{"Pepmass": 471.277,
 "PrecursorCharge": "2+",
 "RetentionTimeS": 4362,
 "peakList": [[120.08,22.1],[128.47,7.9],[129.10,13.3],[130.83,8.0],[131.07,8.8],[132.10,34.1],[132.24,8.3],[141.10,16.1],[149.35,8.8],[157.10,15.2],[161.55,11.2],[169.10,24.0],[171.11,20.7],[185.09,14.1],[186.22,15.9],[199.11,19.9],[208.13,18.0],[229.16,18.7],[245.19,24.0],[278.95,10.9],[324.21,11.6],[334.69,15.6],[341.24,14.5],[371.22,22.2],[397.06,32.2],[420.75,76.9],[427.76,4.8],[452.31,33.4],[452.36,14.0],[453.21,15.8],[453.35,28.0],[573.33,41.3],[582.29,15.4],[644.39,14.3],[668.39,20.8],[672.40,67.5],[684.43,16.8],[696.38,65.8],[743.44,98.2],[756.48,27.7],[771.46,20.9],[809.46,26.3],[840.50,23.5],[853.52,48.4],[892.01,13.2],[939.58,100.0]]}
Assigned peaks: y1 at 132.10, a2 at 171.11, b2 at 199.11, y5 at 573.33, y6 at 672.40, y7 at 743.44, y8 at 840.50
Shortlist:
- TPAVWGVVL 80%
- another sequence or form 20%
Neutral mass: 940.539 Da

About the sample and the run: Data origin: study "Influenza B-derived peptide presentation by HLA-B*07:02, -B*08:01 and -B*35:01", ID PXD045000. The sample originates from Homo sapiens. Conditions of this sample: strain: C1R.B*07:02; material: B-lymphoblastoid cells; genotype: transfected with HLA-B*07:02; treatment: uninfected; extract: HLA class I peptides immunopurified with W6/32 antibody; fraction: pool 6. No protease step here; the peptides were measured undigested. Acquired on Q Exactive.